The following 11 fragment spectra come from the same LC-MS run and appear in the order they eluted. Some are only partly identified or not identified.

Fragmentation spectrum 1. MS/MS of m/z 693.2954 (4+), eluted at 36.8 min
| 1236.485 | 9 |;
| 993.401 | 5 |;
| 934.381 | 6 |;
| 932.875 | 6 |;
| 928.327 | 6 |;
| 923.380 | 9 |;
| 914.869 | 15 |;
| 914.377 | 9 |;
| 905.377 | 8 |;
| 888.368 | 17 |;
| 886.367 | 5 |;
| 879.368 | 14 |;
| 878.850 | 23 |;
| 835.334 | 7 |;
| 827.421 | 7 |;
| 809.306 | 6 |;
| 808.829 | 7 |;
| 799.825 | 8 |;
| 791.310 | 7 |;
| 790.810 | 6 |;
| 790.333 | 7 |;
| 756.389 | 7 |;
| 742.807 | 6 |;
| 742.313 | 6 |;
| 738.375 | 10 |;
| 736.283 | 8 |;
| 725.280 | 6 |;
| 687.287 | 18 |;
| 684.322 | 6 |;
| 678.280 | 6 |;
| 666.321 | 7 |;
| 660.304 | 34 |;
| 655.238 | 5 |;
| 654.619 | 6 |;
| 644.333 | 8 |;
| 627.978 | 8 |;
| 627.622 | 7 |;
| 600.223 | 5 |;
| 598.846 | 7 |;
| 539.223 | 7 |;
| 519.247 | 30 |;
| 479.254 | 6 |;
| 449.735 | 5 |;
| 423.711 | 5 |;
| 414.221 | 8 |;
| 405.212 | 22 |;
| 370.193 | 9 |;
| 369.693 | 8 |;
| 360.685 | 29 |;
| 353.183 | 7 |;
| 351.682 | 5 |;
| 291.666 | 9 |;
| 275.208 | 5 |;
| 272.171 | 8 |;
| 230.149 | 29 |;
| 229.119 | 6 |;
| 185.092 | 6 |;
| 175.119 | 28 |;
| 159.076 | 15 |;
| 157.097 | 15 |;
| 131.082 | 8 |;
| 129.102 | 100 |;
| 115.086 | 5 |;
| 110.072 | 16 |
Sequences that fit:
1. TKSPPASSAASADQHSQSGSS[+79.9663]SDNTER, tentative, 45%
2. TKSPPASSAASADQHSQSGSSS[+79.9663]DNTER, tentative, 40%
3. TKSPPASSAASADQHSQSGS[+79.9663]SSDNTER, doubtful, 5%
From protein: YY1-associated factor 2 (YAF2, Q8IY57)
Explained peaks (first sequence): y4 at 519.247, b2 at 230.149, y1 at 175.119, y3 at 405.212, y13-H3PO4 2+ at 687.287, imm(H) at 110.072, b8-H2O at 738.375, y12-H3PO4 at 1236.485, y18-H3PO4 2+ at 923.380, b6 2+ at 291.666, b8-H2O 2+ at 369.693, b9 2+ at 414.221, y13 2+ at 736.283, y15-H3PO4 2+ at 808.829, int(SPPA) at 353.183, y7-H3PO4 at 790.333, b8 at 756.389, y14-H2O 2+ at 791.310, b9 at 827.421, y17-NH3 2+ at 928.327, y9-H3PO4 at 934.381, b10 2+ at 449.735

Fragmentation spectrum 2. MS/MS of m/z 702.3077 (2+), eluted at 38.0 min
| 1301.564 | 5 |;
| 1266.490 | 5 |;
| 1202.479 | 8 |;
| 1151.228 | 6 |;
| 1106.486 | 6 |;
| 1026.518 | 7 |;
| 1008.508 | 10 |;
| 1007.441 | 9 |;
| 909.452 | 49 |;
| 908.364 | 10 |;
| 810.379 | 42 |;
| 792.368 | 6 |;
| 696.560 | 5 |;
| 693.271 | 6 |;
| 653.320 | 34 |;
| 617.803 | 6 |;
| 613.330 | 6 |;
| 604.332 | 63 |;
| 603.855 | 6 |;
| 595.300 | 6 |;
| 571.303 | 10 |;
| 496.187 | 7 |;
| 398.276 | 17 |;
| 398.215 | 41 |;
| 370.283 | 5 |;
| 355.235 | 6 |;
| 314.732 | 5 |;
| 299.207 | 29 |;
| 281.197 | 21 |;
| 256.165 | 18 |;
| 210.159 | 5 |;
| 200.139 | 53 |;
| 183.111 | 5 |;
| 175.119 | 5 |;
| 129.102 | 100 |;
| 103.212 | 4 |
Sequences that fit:
1. AKVVSQS[+79.9663]QPGS[+79.9663]R, leaning, 70%
2. AKVVS[+79.9663]QSQPGS[+79.9663]R, doubtful, 25%
From protein: Isoform 4 of CLIP-associating protein 1 (CLASP1, Q7Z460-4)
Explained peaks (first sequence): b2 at 200.139, y4-H3PO4 at 398.215, p-H3PO4 2+ at 653.320, b3 at 299.207, b3-H2O at 281.197, b4 at 398.276, y8-H3PO4 at 908.364, y4 at 496.187, y10-H3PO4 at 1106.486, y11-H3PO4 2+ at 617.803, y6-H3PO4 at 693.271, b2-NH3 at 183.111, y1 at 175.119, a4 at 370.283

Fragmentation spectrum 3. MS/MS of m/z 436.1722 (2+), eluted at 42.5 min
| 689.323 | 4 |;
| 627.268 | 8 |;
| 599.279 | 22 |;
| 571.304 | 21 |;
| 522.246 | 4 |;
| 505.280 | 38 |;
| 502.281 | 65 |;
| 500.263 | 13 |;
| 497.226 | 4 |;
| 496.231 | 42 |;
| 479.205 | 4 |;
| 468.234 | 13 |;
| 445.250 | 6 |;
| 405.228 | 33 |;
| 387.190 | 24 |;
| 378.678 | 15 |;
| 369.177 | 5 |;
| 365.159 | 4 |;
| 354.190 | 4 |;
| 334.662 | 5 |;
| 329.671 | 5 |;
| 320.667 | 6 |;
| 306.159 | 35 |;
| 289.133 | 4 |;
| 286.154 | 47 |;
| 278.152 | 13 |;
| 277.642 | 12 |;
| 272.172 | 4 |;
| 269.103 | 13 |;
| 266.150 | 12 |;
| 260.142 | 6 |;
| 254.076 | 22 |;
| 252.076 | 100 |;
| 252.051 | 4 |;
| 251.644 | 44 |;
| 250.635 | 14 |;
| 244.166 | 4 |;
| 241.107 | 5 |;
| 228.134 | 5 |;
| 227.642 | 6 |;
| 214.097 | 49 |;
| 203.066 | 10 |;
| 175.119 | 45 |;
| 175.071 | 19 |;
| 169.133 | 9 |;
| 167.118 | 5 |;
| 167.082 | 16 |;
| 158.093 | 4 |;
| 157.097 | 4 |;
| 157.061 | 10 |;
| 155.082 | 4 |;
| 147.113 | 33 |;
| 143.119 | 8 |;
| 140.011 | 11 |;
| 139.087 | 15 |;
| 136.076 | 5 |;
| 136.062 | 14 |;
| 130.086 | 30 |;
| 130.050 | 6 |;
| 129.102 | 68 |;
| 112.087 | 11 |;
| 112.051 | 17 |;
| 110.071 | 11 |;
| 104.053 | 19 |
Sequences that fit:
1. DSS[+79.9663]PVMR, confident, 99%
Modified residues: phosphorylation on S3 | Formula: C31H55N10O15PS | From protein: Retinoblastoma-like protein 2 (RBL2, Q08999)
Explained peaks: y4 at 502.281, y5-H3PO4 2+ at 286.154, y1 at 175.119, y4 2+ at 251.644, y2 at 306.159, y3 at 405.228, y5-H3PO4 at 571.304, a2 at 175.071, imm(M) at 104.053, imm(R-NH3) at 112.087, b2 at 203.066, y6-H3PO4 2+ at 329.671, y2-NH3 at 289.133, y1-NH3 at 158.093

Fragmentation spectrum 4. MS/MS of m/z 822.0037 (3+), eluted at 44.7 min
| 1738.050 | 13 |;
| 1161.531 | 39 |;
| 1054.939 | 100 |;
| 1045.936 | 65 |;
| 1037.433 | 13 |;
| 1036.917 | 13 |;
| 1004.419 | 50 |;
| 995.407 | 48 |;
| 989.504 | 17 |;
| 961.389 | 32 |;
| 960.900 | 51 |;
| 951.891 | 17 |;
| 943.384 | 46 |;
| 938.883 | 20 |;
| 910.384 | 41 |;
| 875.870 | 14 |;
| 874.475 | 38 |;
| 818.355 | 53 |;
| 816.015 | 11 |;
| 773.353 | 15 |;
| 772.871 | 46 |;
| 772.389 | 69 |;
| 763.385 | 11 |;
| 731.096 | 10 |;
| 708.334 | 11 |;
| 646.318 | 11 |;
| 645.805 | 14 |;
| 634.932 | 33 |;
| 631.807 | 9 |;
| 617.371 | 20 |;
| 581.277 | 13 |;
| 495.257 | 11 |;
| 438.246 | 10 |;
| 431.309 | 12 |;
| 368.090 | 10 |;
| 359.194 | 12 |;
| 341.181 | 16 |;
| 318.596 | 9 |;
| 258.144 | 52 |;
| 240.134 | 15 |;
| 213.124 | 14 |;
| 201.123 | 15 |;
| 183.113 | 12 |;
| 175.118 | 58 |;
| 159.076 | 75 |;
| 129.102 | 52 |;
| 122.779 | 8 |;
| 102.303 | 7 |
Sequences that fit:
1. TGVTSTS[+79.9663]DSEEEGDDQEGEKKR, fairly confident, 95%
Modified residues: phosphorylation on S7 | Formula: C92H151N28O49P | From protein: PC4 and SFRS1-interacting protein (PSIP1, O75475)
Explained peaks: y19-H3PO4 2+ at 1054.939, b2 at 159.076, y1 at 175.118, y14 2+ at 818.355, b3 at 258.144, y17-H3PO4 2+ at 960.900, y18-H3PO4 2+ at 1004.419, y16-H3PO4 2+ at 910.384, y10 at 1161.531, y7 at 874.475, y5 at 617.371, y8 at 989.504, b4-H2O at 341.181, int(VT) at 201.123, b3-H2O at 240.134, y15 2+ at 875.870, y11 2+ at 645.805, y10 2+ at 581.277, int(VT-H2O) at 183.113, b4 at 359.194, y3 at 431.309, y8 2+ at 495.257

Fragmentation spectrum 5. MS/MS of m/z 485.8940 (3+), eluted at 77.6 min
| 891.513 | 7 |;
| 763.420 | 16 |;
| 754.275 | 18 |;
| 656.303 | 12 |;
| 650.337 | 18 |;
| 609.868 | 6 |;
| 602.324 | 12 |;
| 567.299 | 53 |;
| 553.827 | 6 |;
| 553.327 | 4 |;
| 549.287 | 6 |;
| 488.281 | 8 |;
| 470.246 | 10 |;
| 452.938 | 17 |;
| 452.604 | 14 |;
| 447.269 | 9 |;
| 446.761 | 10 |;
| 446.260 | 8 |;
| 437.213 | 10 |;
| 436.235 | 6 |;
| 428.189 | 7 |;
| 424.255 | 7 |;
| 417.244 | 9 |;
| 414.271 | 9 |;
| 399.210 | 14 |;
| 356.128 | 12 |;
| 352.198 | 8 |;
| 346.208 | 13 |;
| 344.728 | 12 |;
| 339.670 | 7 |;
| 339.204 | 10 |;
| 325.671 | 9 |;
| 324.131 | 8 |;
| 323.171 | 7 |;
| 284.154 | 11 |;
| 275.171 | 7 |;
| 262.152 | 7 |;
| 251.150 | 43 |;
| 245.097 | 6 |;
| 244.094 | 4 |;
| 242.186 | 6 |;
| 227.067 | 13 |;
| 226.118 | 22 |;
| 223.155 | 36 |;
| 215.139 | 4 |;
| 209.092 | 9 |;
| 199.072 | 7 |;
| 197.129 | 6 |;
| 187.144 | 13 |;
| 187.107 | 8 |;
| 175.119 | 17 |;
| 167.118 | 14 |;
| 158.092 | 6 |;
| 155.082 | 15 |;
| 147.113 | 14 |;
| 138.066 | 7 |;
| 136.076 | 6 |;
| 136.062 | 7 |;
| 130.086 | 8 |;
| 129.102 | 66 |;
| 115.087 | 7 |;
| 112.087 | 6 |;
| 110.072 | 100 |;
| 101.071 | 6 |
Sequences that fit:
1. KFSSY[+79.9663]LGNGFQK, tentative, 50%
2. KFSS[+79.9663]YLGNGFQK, doubtful, 5%
Explained peaks (first sequence): y1-H2O at 129.102, y6 at 650.337, y7 at 763.420, y1 at 147.113, y6 2+ at 325.671, y1-NH3 at 130.086, y2 at 275.171, imm(Y) at 136.076, imm(Q) at 101.071

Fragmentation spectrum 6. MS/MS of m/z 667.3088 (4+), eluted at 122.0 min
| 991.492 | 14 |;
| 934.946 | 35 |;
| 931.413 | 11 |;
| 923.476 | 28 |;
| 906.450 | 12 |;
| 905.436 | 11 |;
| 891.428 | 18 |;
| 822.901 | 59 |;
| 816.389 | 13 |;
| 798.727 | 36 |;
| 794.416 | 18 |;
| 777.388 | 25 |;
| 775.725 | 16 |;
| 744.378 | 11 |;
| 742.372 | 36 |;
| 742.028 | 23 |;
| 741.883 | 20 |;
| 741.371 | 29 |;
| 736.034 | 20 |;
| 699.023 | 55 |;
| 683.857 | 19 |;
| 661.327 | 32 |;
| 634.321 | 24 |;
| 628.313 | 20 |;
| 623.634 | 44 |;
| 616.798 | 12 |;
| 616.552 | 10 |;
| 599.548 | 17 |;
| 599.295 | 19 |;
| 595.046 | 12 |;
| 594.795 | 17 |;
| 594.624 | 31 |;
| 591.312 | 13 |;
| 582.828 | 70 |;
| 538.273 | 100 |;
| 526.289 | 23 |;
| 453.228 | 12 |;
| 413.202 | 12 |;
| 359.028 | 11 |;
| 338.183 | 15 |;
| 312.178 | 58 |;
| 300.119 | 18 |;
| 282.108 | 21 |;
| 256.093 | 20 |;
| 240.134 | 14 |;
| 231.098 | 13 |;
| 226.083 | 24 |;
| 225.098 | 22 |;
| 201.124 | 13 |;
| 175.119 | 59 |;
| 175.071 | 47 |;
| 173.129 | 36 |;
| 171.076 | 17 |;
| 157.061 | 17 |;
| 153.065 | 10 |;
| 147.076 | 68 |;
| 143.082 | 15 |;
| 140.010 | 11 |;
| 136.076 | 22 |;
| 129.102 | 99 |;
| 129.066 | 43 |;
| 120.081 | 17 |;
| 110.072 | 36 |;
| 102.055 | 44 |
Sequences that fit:
1. SSS[+79.9663]TELLSHYDSDIKEQKPEHR, tentative, 45%
2. SSST[+79.9663]ELLSHYDSDIKEQKPEHR, doubtful, 35%
3. SS[+79.9663]STELLSHYDSDIKEQKPEHR, doubtful, 10%
4. S[+79.9663]SSTELLSHYDSDIKEQKPEHR, doubtful, 5%
From protein: Rho GTPase-activating protein 15 (ARHGAP15, Q53QZ3)
Explained peaks (first sequence): y4 at 538.273, y9 2+ at 582.828, a2 at 147.076, y13 2+ at 822.901, y1 at 175.119, y2 at 312.178, y17 3+ at 699.023, b2 at 175.071, y15 3+ at 623.634, imm(E) at 102.055, int(LS-CO) at 173.129, imm(H) at 110.072, y15 2+ at 934.946, y16 3+ at 661.327, y14 3+ at 594.624, y12 2+ at 741.371, y7 at 923.476, y8 2+ at 526.289, int(SH) at 225.098, imm(Y) at 136.076, y11 2+ at 683.857, y14 2+ at 891.428, b2-H2O at 157.061, y19 3+ at 775.725, int(LSH) at 338.183, y16 2+ at 991.492, int(LS) at 201.124, int(TE) at 231.098, y7-NH3 at 906.450

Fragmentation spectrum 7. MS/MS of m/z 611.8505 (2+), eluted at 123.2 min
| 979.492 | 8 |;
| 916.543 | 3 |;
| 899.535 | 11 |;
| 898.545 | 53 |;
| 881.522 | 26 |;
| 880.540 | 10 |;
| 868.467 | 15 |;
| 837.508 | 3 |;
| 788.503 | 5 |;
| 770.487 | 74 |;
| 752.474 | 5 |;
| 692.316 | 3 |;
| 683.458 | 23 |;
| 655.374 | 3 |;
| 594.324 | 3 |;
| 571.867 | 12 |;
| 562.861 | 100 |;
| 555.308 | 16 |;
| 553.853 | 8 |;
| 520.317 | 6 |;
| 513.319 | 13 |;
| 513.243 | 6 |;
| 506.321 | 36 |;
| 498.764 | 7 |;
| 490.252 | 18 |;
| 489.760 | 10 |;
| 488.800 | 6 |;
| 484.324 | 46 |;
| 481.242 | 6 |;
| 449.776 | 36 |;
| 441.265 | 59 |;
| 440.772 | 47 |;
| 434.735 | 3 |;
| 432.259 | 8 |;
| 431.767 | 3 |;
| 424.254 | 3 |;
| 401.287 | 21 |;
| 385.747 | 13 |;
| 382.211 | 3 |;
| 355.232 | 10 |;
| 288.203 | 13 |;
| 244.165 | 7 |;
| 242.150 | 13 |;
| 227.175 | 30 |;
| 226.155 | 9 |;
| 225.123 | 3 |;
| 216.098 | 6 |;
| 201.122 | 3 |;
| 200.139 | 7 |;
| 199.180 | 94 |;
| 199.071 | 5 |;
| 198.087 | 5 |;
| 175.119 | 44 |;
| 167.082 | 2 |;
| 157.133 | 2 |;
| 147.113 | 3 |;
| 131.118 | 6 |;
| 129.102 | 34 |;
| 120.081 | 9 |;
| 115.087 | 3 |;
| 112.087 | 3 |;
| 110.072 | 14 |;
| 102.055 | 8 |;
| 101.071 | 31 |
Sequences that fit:
1. LLQSAKT[+79.9663]ILR, confident, 99%
Modified residues: phosphorylation on T7 | Formula: C51H96N15O17P | From protein: Eukaryotic elongation factor 2 kinase (EEF2K, O00418)
Explained peaks: p-H3PO4 2+ at 562.861, a2 at 199.180, y7-H3PO4 at 770.487, y8-H3PO4 at 898.545, y4-H3PO4 at 484.324, y1 at 175.119, y8-H3PO4 2+ at 449.776, y9-H3PO4 2+ at 506.321, imm(Q) at 101.071, b2 at 227.175, y6-H3PO4 at 683.458, y3 at 401.287, y8-NH3 2+ at 490.252, y9 2+ at 555.308, y7 at 868.467, y2 at 288.203, y7-H3PO4 2+ at 385.747, int(LQ) at 242.150, b3 at 355.232, y8-H2O 2+ at 489.760, y8-NH3 at 979.492, y8 2+ at 498.764, int(AK) at 200.139, int(QS) at 216.098, int(QS-H2O) at 198.087, y7 2+ at 434.735, imm(R-NH3) at 112.087, y6-H2O 2+ at 382.211, b4-H2O at 424.254

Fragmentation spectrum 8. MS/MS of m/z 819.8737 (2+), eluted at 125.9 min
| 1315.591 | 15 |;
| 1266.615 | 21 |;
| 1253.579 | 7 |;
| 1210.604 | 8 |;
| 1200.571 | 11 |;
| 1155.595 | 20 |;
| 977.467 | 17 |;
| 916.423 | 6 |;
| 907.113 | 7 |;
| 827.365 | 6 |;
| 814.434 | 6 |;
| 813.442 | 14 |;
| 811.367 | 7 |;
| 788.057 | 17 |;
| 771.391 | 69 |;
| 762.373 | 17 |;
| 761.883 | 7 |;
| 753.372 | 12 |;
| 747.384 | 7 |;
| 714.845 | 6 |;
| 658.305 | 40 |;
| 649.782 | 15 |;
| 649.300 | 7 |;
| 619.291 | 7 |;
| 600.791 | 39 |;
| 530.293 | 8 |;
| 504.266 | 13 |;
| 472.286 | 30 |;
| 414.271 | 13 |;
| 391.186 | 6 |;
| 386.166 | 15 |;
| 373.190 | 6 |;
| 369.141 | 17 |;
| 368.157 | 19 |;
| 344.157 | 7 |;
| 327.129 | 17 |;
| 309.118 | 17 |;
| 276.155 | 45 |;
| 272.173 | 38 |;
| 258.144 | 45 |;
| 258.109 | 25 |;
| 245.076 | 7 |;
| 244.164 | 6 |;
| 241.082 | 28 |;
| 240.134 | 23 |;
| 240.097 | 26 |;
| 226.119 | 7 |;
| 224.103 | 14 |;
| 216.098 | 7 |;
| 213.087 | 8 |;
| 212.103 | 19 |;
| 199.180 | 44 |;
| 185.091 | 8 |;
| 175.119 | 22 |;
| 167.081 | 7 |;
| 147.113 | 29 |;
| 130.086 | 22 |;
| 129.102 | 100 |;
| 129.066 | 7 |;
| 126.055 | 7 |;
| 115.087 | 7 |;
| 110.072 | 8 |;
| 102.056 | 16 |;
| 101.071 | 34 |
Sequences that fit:
1. QEQPSIESTS[+79.9663]PISR, tentative, 40%
2. QEQPSIES[+79.9663]TSPISR, tentative, 40%
3. QEQPSIEST[+79.9663]SPISR, doubtful, 5%
From protein: Sickle tail protein homolog (KIAA1217, Q5T5P2)
Explained peaks (first sequence): a1 at 101.071, y4 at 472.286, b2-NH3 at 241.082, b2-H2O at 240.097, b2 at 258.109, y1 at 175.119, y11-H3PO4 at 1155.595, b3-H2O at 368.157, b3-NH3 at 369.141, imm(E) at 102.056, b3 at 386.166, y11 at 1253.579, p-NH3 2+ at 811.367, y7 at 827.365

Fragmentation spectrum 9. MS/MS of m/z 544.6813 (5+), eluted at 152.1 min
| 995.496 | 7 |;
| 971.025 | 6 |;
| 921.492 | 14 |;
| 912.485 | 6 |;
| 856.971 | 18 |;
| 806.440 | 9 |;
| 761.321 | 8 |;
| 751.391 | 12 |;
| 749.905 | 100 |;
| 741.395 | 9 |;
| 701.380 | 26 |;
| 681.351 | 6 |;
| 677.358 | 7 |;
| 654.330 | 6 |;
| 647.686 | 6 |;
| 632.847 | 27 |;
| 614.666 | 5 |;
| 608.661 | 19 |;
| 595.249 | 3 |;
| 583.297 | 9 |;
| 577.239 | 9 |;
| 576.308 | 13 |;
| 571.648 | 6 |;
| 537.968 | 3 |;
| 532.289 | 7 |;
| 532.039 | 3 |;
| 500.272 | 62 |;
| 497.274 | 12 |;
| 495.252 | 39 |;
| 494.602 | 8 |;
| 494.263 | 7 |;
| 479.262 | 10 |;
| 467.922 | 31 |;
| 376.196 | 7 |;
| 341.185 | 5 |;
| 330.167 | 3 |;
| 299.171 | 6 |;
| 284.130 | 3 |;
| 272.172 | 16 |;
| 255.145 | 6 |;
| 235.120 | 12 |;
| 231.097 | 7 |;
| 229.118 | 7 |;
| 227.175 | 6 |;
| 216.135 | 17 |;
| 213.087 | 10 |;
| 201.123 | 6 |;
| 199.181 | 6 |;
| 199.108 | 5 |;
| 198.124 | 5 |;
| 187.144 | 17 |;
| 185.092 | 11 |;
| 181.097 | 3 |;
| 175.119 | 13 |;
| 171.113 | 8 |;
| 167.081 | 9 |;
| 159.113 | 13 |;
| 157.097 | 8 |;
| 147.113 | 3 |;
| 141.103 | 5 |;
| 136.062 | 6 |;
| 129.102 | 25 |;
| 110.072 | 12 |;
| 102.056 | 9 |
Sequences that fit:
1. SKT[+79.9663]PTPSVETLPHLRPFPASSHPR, fairly confident, 85%
2. SKTPT[+79.9663]PSVETLPHLRPFPASSHPR, doubtful, 10%
Modified residues: phosphorylation on T3 | Formula: C118H188N35O37P | From protein: Calmodulin-regulated spectrin-associated protein 1 (CAMSAP1, Q5T5Y3)
Explained peaks (first sequence): y13 2+ at 749.905, y13 3+ at 500.272, y12 3+ at 467.922, y11 2+ at 632.847, y12 2+ at 701.380, y15 2+ at 856.971, b2 at 216.135, y2 at 272.172, y16 2+ at 921.492, y1 at 175.119, y10 2+ at 576.308, b5-H3PO4 at 497.274, y7 at 751.391, int(PH) at 235.120, imm(H) at 110.072, int(PS) at 185.092, int(ET-H2O) at 213.087, b5-H2O at 577.239, y5 at 583.297, y14 2+ at 806.440, imm(E) at 102.056, int(PS-H2O) at 167.081, y13-NH3 2+ at 741.395, int(PS-CO) at 157.097, b7-H2O at 761.321, y9 at 995.496, int(ET) at 231.097, int(VE) at 229.118, y7 2+ at 376.196, int(VE-CO) at 201.123, y2-NH3 at 255.145, y15 3+ at 571.648, y6 at 654.330, b7-H3PO4 at 681.351, b3-H3PO4 at 299.171, y16-H2O 2+ at 912.485, y17 3+ at 647.686, y17 2+ at 971.025, b2-H2O at 198.124, b2-NH3 at 199.108, y16 3+ at 614.666, b7-H3PO4 2+ at 341.185, b5 at 595.249, y14 3+ at 537.968, int(VET) at 330.167

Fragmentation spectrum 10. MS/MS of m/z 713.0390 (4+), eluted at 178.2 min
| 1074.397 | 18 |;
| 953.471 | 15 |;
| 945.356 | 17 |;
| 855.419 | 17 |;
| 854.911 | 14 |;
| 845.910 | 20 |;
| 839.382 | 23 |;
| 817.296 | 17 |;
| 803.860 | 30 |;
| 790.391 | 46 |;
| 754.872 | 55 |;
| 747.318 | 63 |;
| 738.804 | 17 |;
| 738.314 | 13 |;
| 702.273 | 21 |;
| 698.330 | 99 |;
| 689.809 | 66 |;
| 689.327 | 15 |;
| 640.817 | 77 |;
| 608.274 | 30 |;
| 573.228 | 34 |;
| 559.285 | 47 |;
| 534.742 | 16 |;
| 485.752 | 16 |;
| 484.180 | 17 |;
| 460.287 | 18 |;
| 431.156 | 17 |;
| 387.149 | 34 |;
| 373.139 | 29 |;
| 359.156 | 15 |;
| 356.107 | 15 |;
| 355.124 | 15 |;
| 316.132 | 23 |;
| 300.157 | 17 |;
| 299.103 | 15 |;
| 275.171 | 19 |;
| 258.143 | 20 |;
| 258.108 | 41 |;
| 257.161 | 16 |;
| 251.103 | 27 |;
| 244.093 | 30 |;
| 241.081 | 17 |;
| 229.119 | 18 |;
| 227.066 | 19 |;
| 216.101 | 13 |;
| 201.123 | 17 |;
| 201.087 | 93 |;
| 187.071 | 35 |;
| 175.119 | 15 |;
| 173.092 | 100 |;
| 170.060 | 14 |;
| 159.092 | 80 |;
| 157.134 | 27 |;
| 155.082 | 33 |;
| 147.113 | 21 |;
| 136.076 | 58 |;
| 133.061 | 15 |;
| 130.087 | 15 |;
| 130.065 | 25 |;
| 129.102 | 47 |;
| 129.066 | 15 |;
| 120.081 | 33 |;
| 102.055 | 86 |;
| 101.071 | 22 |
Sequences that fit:
1. AEGEWEDQEALDYFS[+79.9663]DKES[+79.9663]GKQK, confident, 98%
Modified residues: phosphorylation on S15 and phosphorylation on S19 | Formula: C116H171N29O51P2 | From protein: Bcl-2-associated transcription factor 1 (BCLAF1, Q9NYF8)
Explained peaks: a2 at 173.092, b2 at 201.087, imm(E) at 102.055, imm(W) at 159.092, y11-H3PO4 2+ at 689.809, y12-H3PO4 2+ at 747.318, imm(Y) at 136.076, y1-H2O at 129.102, b3 at 258.108, int(EG) at 187.071, b4 at 387.149, b5 at 573.228, imm(F) at 120.081, int(DQ) at 244.093, y13-H3PO4 2+ at 803.860, y10-H3PO4 2+ at 608.274, y14-H3PO4 2+ at 839.382, imm(Q) at 101.071, b6 at 702.273, y1 at 147.113, y2-NH3 at 258.143, y2 at 275.171, int(LD) at 229.119, b9 at 1074.397, y4 at 460.287, int(ALD) at 300.157, int(WED) at 431.156, int(LD-CO) at 201.123, b7 at 817.296, b8 at 945.356, y2-H2O at 257.161, y9-H3PO4 2+ at 534.742, a4 at 359.156, y1-NH3 at 130.087, y6-H2O at 738.314

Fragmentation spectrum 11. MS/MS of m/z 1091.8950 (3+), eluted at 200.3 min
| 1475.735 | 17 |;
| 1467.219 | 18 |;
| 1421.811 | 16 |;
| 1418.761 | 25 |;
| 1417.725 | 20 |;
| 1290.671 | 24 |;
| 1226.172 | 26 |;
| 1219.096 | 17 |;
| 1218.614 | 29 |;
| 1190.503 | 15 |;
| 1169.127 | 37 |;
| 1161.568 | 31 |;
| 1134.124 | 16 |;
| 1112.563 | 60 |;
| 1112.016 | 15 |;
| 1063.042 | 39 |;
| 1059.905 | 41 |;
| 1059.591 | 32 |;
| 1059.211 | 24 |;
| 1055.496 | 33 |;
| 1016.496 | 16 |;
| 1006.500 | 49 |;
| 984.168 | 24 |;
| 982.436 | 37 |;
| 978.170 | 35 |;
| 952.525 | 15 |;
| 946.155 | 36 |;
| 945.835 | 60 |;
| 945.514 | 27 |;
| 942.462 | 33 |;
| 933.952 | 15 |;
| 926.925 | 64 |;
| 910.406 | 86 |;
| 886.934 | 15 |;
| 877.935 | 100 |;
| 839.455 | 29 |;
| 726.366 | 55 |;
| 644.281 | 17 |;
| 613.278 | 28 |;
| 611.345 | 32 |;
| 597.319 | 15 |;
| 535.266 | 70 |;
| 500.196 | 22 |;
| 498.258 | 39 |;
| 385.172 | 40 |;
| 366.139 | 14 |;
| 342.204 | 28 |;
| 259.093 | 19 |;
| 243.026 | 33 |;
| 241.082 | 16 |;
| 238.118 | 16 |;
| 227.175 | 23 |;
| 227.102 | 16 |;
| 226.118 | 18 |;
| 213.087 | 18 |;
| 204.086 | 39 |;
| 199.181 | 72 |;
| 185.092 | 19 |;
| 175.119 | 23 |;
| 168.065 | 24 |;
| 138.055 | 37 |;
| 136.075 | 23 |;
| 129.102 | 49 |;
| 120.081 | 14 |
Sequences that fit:
1. LLDPSAEIIVLKEPPTIRPNS[+79.9663]PYDLC[+57.0215]SR, fairly confident, 90%
2. LLDPSAEIIVLKEPPT[+79.9663]IRPNSPYDLC[+57.0215]SR, doubtful, 5%
Modified residues: phosphorylation on S21 and carbamidomethylation on C26 | Formula: C142H234N37O47PS | From protein: Ubiquitin carboxyl-terminal hydrolase 28 (USP28, Q96RU2)
Explained peaks (first sequence): y15-H3PO4 2+ at 877.935, y7 at 910.406, a2 at 199.181, y4 at 535.266, y15 2+ at 926.925, y19-H3PO4 2+ at 1112.563, b7 at 726.366, y17-H3PO4 2+ at 1006.500, int(PSAE) at 385.172, y18-H3PO4 2+ at 1063.042, int(PSAEI) at 498.258, y16-H2O 2+ at 982.436, y20-H3PO4 2+ at 1169.127, y16-H3PO4 2+ at 942.462, y17 2+ at 1055.496, y19 2+ at 1161.568, b8 at 839.455, b3 at 342.204, p-H3PO4 3+ at 1059.211, imm(Y) at 136.075, b2 at 227.175, y1 at 175.119, b25-H2O 2+ at 1417.725, int(PS) at 185.092, int(DP) at 213.087, int(EP) at 227.102, y26 3+ at 1016.496, b13 at 1421.811, b9 at 952.525, y10-H3PO4 at 1190.503, y18 2+ at 1112.016, b6 at 597.319

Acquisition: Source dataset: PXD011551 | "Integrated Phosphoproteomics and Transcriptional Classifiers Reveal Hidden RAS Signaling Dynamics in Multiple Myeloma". Organism of origin: Homo sapiens. The sample: health: multiple myeloma; strain: AMO-1; extract: phosphopeptide enrichment (Fe3+-IMAC). Proteins were subjected to digestion with trypsin. The peptide ions were fragmented by HCD; the mass spectrometer was Q Exactive Plus.